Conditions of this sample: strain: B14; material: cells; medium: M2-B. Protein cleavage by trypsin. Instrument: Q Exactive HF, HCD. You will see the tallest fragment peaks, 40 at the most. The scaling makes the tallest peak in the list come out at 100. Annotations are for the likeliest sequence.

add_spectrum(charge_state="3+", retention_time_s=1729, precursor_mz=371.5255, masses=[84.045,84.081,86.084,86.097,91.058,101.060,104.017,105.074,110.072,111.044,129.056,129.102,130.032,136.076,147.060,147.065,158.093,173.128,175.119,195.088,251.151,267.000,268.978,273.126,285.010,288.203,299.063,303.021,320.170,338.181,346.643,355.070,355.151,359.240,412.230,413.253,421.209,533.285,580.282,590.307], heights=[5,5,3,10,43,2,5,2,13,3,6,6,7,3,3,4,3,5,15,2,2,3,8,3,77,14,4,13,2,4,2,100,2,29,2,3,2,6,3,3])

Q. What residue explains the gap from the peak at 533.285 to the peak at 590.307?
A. Spacing 57.022 -> glycine (G), residue mass 57.021.

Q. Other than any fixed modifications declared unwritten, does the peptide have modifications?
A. Yes, list propionamide on C7.

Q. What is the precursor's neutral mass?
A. It comes to 1111.555 Da, via (m/z − 1.00728) × 3.

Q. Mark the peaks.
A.
Q-NH3 immonium 84.05
L/I immonium 86.10
H immonium 110.07
y(1)-NH3 158.09
a(2) 173.13
y(1) 175.12
y(2) 288.20
b(3)-H2O 320.17
b(3) 338.18
y(3) 359.24
y(4) 533.29
b(6) 580.28
y(5) 590.31

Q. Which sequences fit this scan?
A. SLHGQGC[+71.0371]ALR
Assignment confidence: good, 90%